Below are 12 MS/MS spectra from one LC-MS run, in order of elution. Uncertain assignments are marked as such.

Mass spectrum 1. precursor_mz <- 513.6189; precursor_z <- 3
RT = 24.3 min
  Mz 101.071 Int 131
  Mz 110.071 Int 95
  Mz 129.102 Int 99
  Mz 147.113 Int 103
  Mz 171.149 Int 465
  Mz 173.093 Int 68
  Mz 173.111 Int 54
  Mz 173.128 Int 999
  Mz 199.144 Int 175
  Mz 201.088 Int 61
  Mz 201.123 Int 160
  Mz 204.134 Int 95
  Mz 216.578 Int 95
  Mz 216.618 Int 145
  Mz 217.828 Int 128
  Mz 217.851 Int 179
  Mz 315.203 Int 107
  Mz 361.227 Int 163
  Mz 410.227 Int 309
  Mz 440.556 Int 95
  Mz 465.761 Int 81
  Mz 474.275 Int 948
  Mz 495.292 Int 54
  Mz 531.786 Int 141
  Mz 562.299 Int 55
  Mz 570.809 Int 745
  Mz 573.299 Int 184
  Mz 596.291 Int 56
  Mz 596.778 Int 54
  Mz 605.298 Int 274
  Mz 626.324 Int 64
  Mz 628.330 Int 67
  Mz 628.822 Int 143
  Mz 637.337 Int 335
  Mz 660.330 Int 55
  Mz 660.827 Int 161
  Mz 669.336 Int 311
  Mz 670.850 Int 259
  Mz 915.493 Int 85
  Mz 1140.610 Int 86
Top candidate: VVAEPQAQRVQEGK
Confidence: very likely
Source protein: La-related protein 4B (Larp4b, Q6A0A2); Protein's organism: Mus musculus; Precursor neutral mass: 1537.835 Da
What each peak is: 101.071 is imm(Q); 129.102 is y1-H2O; 147.113 is y1; 171.149 is a2; 199.144 is b2; 204.134 is y2; 562.299 is y10-NH3^2; 570.809 is y10^2; 626.324 is y11-H2O^2; 670.850 is y12^2; 915.493 is y8; 1140.610 is y10

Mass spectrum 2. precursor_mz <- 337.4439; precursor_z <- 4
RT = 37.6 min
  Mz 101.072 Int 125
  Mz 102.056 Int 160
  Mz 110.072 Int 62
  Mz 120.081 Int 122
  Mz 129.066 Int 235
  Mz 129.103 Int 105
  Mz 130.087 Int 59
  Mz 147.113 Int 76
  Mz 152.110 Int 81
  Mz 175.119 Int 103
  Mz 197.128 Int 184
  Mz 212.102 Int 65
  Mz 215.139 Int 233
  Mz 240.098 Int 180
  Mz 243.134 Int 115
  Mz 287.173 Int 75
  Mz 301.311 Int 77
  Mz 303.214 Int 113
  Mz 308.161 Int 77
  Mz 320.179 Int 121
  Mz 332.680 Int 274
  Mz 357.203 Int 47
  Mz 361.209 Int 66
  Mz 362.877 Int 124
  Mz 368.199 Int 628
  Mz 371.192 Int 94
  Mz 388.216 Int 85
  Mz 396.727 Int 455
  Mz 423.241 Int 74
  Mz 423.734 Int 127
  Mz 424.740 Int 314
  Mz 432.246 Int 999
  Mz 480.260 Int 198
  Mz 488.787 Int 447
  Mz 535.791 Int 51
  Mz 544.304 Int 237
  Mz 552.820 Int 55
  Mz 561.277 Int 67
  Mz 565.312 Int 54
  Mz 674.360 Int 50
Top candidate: LEQLAARFDRK
Confidence: near certain
Source protein: Spectrin beta chain (Sptbn2, Q68FG2); Protein's organism: Mus musculus; Precursor neutral mass: 1345.746 Da
What each peak is: 101.072 is imm(Q); 102.056 is imm(E); 120.081 is imm(F); 129.103 is y1-H2O; 130.087 is y1-NH3; 147.113 is y1; 152.110 is y2^2; 215.139 is a2; 243.134 is b2; 303.214 is y2; 361.209 is y5^2; 371.192 is b3; 388.216 is y6-NH3^2; 396.727 is y6^2; 423.241 is y7-H2O^2; 423.734 is y7-NH3^2; 432.246 is y7^2; 488.787 is y8^2; 544.304 is y9-NH3^2; 552.820 is y9^2; 565.312 is y4

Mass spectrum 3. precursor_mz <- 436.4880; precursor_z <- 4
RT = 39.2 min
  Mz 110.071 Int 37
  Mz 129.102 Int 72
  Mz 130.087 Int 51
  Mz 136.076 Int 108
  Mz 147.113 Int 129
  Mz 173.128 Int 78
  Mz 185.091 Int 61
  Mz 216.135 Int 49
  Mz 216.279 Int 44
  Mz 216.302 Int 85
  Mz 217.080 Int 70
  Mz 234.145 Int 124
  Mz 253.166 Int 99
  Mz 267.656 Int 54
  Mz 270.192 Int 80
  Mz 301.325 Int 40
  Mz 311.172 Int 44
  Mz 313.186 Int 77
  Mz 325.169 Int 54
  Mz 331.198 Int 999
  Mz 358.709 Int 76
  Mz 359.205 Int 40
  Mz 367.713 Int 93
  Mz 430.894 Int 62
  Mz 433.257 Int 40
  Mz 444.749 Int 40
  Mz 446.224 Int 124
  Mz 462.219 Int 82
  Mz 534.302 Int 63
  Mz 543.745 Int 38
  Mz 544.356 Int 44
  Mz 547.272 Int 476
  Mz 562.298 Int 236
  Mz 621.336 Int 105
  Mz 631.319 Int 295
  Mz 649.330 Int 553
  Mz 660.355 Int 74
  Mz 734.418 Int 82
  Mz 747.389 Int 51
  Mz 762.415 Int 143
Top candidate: RDADSIHQYLLQRK
Confidence: very likely
Source protein: Puromycin-sensitive aminopeptidase (Npepps, Q11011); Protein's organism: Mus musculus; Precursor neutral mass: 1741.923 Da
What each peak is: 110.071 is imm(H); 129.102 is y1-H2O; 130.087 is y1-NH3; 136.076 is imm(Y); 147.113 is y1; 462.219 is b8^2; 543.745 is b9^2; 544.356 is y4
Probable co-eluting peptide: IRYESLTDPSK (3+), giving 234.145 is y2; 270.192 is b2; 331.198 is y3; 433.257 is b3; 446.224 is y4; 547.272 is y5; 562.298 is b4; 649.330 is b5; 660.355 is y6; 747.389 is y7; 762.415 is b6

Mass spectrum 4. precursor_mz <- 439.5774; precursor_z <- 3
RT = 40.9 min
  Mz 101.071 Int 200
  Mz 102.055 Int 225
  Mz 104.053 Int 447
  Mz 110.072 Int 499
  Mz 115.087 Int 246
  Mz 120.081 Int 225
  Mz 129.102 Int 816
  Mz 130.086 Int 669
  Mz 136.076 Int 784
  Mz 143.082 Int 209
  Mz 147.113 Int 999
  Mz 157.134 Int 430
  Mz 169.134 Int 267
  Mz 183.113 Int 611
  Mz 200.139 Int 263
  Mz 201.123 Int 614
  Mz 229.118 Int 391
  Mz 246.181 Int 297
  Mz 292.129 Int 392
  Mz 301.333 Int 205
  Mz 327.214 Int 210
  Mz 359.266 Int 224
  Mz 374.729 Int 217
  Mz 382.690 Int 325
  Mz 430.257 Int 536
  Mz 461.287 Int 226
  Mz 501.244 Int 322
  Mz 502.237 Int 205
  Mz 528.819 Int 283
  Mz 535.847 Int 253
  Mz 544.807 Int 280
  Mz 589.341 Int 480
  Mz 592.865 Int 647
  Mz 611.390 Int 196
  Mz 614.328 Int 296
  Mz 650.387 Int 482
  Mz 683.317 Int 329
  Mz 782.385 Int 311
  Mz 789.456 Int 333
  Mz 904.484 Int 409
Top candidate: VEALDSLQSRAK
Confidence: near certain
Source protein: Mitofusin-2 (Mfn2, Q80U63); Protein's organism: Mus musculus; Precursor neutral mass: 1315.710 Da
What each peak is: 101.071 is imm(Q); 102.055 is imm(E); 129.102 is y1-H2O; 130.086 is y1-NH3; 147.113 is y1; 200.139 is y2-H2O; 201.123 is a2; 229.118 is b2; 461.287 is y4; 544.807 is y10^2; 589.341 is y5; 789.456 is y7; 904.484 is y8

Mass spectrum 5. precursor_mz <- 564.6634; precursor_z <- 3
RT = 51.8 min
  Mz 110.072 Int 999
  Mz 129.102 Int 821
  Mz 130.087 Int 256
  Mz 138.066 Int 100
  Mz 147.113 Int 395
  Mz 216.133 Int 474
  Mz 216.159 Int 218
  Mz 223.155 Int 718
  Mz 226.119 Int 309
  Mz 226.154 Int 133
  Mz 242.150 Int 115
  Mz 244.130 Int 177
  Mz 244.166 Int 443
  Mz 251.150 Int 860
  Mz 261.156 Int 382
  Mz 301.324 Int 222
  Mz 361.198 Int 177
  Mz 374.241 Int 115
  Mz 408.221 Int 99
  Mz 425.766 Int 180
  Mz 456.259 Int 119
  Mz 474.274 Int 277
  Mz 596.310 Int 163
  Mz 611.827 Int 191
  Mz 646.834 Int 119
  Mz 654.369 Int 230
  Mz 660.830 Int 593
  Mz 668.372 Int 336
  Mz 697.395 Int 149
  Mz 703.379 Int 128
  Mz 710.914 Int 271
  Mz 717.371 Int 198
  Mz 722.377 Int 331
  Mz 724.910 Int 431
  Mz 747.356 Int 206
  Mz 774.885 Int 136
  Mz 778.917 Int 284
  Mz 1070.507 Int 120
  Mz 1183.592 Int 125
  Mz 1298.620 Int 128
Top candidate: RALDLTMRHQILPK
Confidence: very likely
Source protein: Cytochrome b-c1 complex subunit 7 (Uqcrb, Q9D855); Protein's organism: Mus musculus; Precursor neutral mass: 1690.968 Da
What each peak is: 110.072 is imm(H); 129.102 is y1-H2O; 130.087 is y1-NH3; 147.113 is y1; 226.154 is y2-H2O; 244.166 is y2; 456.259 is b4; 611.827 is b10^2; 668.372 is b11^2; 724.910 is b12^2

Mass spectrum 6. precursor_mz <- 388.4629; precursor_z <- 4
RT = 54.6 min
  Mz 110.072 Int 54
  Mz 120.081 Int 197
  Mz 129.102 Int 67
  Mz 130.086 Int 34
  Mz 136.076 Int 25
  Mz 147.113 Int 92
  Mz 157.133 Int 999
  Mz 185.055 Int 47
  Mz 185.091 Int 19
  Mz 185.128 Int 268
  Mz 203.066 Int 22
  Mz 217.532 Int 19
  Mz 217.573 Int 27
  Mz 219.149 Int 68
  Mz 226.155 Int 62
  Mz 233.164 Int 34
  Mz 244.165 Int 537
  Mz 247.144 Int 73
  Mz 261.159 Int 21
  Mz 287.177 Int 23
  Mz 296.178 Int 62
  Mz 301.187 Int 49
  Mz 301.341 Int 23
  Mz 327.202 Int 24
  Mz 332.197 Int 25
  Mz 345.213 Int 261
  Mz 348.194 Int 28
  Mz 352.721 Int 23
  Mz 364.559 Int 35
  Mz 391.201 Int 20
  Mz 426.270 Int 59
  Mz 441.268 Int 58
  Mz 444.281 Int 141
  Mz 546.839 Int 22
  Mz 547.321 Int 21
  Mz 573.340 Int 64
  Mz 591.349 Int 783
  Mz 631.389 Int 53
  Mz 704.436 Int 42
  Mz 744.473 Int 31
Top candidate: DDQTPLHISARLGK
Confidence: very likely
Source protein: Ankyrin-3 (Ank3, G5E8K5); Protein's organism: Mus musculus; Precursor neutral mass: 1549.822 Da
What each peak is: 110.072 is imm(H); 129.102 is y1-H2O; 130.086 is y1-NH3; 147.113 is y1; 203.066 is a2; 364.559 is y10^3; 441.268 is y8^2; 631.389 is y6; 744.473 is y7

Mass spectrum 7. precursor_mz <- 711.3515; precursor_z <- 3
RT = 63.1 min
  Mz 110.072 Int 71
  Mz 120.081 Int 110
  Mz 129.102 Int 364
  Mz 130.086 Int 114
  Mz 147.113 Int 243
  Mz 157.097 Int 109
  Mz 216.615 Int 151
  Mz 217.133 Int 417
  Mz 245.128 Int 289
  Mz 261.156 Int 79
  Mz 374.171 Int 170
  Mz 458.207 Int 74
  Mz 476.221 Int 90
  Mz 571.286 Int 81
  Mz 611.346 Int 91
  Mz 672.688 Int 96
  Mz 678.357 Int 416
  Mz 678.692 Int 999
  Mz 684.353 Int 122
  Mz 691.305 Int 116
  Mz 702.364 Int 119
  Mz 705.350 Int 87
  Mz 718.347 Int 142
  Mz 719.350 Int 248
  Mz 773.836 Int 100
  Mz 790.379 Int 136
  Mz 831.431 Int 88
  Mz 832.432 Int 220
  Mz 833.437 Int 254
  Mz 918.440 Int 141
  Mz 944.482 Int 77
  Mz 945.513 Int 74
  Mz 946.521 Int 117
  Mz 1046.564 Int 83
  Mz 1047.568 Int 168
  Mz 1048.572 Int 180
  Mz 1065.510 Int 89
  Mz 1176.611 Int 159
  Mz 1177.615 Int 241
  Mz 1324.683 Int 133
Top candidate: EEM[+15.9949]ARHLQEYQDLLNVK
Confidence: toss-up
Precursor neutral mass: 2131.033 Da
What each peak is: 110.072 is imm(H); 129.102 is y1-H2O; 130.086 is y1-NH3; 147.113 is y1; 705.350 is parent-H2O^3; 773.836 is b12^2

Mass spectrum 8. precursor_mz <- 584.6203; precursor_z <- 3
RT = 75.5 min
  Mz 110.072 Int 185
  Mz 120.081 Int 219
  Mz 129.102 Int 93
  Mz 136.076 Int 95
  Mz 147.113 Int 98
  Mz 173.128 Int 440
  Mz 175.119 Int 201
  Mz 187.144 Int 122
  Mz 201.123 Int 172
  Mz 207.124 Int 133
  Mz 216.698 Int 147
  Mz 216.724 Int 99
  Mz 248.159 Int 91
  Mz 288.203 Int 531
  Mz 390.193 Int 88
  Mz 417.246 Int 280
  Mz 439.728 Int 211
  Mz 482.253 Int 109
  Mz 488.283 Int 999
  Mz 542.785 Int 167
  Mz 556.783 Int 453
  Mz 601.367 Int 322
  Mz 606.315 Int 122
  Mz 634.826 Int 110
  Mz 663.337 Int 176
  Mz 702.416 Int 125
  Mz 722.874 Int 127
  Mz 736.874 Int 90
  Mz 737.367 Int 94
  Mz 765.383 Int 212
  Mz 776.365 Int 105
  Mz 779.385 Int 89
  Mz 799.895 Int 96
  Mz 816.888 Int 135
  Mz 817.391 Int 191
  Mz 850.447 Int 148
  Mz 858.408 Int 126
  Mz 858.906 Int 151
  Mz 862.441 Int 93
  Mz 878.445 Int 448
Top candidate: TVIGCSGFHGDCLTLTK
Confidence: very likely
Source protein: Proteasome subunit beta type-1 (Psmb1, O09061); Protein's organism: Mus musculus; Precursor neutral mass: 1750.839 Da
What each peak is: 110.072 is imm(H); 120.081 is imm(F); 129.102 is y1-H2O; 147.113 is y1; 173.128 is a2; 201.123 is b2; 248.159 is y2; 776.365 is y15^2; 816.888 is y16-H2O^2; 817.391 is y16-NH3^2

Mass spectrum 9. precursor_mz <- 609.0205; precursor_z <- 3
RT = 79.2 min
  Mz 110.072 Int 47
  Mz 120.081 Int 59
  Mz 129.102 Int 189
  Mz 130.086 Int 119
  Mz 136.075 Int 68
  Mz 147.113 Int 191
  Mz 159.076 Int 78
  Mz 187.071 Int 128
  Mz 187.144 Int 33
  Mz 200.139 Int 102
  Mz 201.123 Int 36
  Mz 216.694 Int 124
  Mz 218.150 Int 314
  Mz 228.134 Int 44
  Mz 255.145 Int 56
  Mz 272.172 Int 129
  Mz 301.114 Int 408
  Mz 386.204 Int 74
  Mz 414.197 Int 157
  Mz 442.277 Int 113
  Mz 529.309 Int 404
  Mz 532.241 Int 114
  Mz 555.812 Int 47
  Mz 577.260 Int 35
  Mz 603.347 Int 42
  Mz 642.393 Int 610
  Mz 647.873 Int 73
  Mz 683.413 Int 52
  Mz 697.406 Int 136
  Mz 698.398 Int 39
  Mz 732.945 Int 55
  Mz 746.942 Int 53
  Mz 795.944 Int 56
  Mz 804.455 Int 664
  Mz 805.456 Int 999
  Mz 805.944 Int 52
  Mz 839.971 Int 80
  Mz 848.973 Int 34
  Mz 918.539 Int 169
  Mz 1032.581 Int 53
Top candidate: RQIAWALRDLAVVDAK
Confidence: very likely
Source protein: Exocyst complex component 1 (Exoc1, Q8R3S6); Protein's organism: Mus musculus; Precursor neutral mass: 1824.040 Da
What each peak is: 129.102 is y1-H2O; 130.086 is y1-NH3; 147.113 is y1; 200.139 is y2-H2O; 201.123 is y2-NH3; 218.150 is y2; 555.812 is b9^2; 603.347 is parent-NH3^3; 647.873 is b11^2; 697.406 is b12^2; 746.942 is b13^2; 795.944 is b14-NH3^2; 804.455 is b14^2; 839.971 is b15^2
Probable co-eluting peptide: DANLYISGLPR (2+), giving 187.071 is b2; 272.172 is y2; 301.114 is b3; 414.197 is b4; 442.277 is y4; 529.309 is y5; 577.260 is b5; 642.393 is y6; 805.456 is y7; 918.539 is y8; 1032.581 is y9

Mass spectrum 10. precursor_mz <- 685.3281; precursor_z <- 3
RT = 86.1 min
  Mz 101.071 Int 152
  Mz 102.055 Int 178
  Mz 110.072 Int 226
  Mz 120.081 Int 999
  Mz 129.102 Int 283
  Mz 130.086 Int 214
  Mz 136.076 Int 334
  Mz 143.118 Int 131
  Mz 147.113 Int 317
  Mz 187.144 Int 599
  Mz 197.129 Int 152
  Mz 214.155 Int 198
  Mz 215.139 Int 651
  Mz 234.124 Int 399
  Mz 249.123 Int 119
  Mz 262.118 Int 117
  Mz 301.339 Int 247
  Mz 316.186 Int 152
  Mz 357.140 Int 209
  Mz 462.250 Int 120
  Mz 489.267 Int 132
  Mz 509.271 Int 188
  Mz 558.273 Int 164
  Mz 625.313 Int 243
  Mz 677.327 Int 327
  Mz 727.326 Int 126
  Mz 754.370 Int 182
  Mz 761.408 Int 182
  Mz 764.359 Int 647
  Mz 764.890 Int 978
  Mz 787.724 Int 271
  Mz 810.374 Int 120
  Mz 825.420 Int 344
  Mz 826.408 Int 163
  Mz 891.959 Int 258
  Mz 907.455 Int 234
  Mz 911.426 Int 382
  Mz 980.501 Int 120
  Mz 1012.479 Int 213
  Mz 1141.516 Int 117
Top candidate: TLTPSGDLQETFSGMDQVK
Confidence: near certain
Source protein: Presequence protease, mitochondrial (Pitrm1, Q8K411); Protein's organism: Mus musculus; Precursor neutral mass: 2052.962 Da
What each peak is: 101.071 is imm(Q); 102.055 is imm(E); 120.081 is imm(F); 129.102 is y1-H2O; 130.086 is y1-NH3; 147.113 is y1; 187.144 is a2; 197.129 is b2-H2O; 215.139 is b2; 249.123 is internal TF; 316.186 is b3; 357.140 is internal PSGD; 489.267 is y4; 677.327 is y6; 764.359 is y7; 911.426 is y8; 1012.479 is y9; 1141.516 is y10

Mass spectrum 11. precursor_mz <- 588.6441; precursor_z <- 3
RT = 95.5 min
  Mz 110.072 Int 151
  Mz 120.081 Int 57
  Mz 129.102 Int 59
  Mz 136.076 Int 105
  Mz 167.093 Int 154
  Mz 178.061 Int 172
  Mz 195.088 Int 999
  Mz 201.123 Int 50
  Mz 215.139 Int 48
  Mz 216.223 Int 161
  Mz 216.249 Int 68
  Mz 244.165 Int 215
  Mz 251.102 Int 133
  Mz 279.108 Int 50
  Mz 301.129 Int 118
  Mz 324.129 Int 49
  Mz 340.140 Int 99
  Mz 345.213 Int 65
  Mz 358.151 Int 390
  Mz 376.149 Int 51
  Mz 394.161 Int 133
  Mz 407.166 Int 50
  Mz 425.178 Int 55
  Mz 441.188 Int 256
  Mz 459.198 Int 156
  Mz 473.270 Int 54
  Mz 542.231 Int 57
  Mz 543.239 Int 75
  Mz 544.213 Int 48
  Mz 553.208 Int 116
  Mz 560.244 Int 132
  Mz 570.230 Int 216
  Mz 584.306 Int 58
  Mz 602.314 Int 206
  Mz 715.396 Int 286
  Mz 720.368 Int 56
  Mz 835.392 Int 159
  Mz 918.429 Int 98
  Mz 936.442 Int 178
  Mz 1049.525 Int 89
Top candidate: DYTRALDTLLEQTPK
Confidence: near certain
Source protein: DmX-like protein 2 (Dmxl2, Q8BPN8); Protein's organism: Mus musculus; Precursor neutral mass: 1762.910 Da
What each peak is: 129.102 is y1-H2O; 136.076 is imm(Y); 244.165 is y2; 251.102 is a2; 345.213 is y3; 473.270 is y4; 584.306 is y5-H2O; 602.314 is y5; 715.396 is y6; 720.368 is b6; 835.392 is b7; 918.429 is b8-H2O; 936.442 is b8; 1049.525 is b9

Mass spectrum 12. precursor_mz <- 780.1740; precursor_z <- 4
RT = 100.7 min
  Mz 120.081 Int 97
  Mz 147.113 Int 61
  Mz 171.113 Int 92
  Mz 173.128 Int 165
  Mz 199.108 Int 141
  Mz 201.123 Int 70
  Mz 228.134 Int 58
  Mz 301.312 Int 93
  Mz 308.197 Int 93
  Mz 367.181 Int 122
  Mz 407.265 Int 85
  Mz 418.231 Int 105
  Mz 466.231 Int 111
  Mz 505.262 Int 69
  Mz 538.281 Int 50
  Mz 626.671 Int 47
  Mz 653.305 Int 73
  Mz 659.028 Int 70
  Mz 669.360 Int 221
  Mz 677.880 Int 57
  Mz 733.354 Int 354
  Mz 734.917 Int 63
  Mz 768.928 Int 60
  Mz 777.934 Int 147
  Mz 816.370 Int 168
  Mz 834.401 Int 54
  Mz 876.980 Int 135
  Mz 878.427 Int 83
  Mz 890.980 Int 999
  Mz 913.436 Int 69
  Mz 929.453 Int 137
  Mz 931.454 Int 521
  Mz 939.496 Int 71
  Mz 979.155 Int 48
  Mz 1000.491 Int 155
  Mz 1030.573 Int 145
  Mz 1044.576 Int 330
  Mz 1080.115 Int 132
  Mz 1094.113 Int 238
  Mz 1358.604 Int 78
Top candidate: RRETEALLQSIGISPEPPLVPTPMSPSSK
Confidence: very likely
Source protein: Cytoplasmic dynein 1 intermediate chain 1 (Dync1i1, O88485); Protein's organism: Mus musculus; Precursor neutral mass: 3116.667 Da
What each peak is: 147.113 is y1; 171.113 is internal IG; 173.128 is internal SI-CO; 199.108 is internal PT; 201.123 is internal SI; 308.197 is internal PPL; 367.181 is y7^2; 407.265 is internal PPLV; 418.231 is y4; 466.231 is y9^2; 505.262 is y5; 626.671 is b17^3; 659.028 is b18^3; 669.360 is y13^2; 677.880 is b12^2; 733.354 is y7; 768.928 is b14-H2O^2; 777.934 is b14^2; 834.401 is y8; 890.980 is b16^2; 913.436 is y9-H2O; 931.454 is y9; 1044.576 is b19^2; 1094.113 is b20^2

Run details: The biological source of the sample is Mus musculus. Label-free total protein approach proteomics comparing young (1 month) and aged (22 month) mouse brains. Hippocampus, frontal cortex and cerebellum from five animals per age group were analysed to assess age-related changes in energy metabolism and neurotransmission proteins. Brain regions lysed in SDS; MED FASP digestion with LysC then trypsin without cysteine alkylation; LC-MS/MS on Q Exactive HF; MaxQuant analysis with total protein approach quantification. Recorded for this sample: strain: C57BL/10J; extract: SDS lysate, MED FASP LysC and trypsin digest. The protease used was trypsin. How were the spectra acquired? On Q Exactive HF, using HCD.